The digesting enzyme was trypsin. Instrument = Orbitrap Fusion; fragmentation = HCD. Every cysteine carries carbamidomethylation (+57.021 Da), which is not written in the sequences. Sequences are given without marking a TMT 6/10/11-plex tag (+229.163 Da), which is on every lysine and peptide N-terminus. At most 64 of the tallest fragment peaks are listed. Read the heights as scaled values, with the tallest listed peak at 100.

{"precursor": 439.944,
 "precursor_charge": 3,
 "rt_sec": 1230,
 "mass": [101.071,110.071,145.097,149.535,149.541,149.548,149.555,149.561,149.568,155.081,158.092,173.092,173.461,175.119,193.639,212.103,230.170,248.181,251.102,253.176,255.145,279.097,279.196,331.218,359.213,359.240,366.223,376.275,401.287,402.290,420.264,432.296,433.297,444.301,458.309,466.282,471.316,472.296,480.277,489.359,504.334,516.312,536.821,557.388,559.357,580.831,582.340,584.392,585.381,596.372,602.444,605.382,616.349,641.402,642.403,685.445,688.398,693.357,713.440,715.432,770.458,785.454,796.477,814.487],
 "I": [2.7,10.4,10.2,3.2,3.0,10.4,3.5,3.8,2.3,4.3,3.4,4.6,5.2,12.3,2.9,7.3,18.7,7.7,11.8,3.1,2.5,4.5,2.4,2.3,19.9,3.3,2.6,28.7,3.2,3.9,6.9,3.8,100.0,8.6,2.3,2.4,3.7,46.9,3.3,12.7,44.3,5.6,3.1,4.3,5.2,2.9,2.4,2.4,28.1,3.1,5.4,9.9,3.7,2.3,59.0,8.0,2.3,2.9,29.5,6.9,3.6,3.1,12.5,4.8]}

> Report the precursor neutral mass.
The expression (m/z − 1.00728) × 3 evaluates to 1316.810 Da.

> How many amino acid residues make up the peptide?
Peptide length = 9 residues.

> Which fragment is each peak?
y1 +K at 376.275 | y2 +G at 433.297 | y3 +A at 504.334 | y4 +T at 605.382 | b1 +E at 359.213 | b2 +L at 472.296 | b3 +I at 585.381 | b4 +G at 642.403 | b5 +A at 713.440 | b6 +T at 814.487 | y6-H2O at 715.432 | b6-H2O at 796.477 | a1 at 331.218 | a2 at 444.301 | a3 at 557.388 | a5 at 685.445 | int. AT-CO at 145.097 | int. AT-H2O at 155.081 | int. AT at 173.092 | intact tag at 230.170

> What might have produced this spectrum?
1) ELIGATAGK, probability 0.99

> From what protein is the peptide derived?
Argininosuccinate lyase (ASL, P04424), residues 98 to 106.

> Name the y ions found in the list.
y1, y2, y3 and y4.

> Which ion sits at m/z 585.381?
m/z 585.381 corresponds to b3, i.e. the first 3 residues (ELI), charge 1+.